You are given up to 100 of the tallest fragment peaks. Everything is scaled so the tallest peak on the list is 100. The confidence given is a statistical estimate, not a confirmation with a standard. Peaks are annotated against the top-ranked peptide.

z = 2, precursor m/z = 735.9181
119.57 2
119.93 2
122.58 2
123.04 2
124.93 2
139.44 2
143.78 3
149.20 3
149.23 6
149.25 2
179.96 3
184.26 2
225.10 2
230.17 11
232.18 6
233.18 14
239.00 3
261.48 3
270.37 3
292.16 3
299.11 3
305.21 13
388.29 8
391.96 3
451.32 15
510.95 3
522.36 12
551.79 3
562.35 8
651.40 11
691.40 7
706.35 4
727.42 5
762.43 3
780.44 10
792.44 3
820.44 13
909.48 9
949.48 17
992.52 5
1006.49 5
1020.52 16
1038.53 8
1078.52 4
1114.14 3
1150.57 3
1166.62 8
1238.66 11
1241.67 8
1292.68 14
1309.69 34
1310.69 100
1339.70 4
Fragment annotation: y1 +K(+304.21) = 451.32; y2 +A = 522.36; y3 +E = 651.40; y4 +E = 780.44; y5 +E = 909.48; y6 +E = 1038.53; b2 +K(+304.21)E = 562.35; b3 +E = 691.40; b4 +E = 820.44; b5 +E = 949.48; b6 +A = 1020.52; y4-H2O = 762.43; a4 = 792.44; a6 = 992.52; intact tag = 305.21
Ranked matches:
  K(+304.21)EEEEAK(+304.21) (0.45)
  (+304.21)-KEEEEAK(+304.21) (0.45)

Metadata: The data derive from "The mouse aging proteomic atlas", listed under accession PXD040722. The sample comes from Mus musculus. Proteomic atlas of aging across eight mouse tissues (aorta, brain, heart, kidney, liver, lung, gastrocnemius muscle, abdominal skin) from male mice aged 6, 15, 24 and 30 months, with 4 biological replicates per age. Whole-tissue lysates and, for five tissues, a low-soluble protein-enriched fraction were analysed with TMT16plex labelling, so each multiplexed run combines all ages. Digestion: trypsin. Instrument used: Orbitrap Fusion Lumos.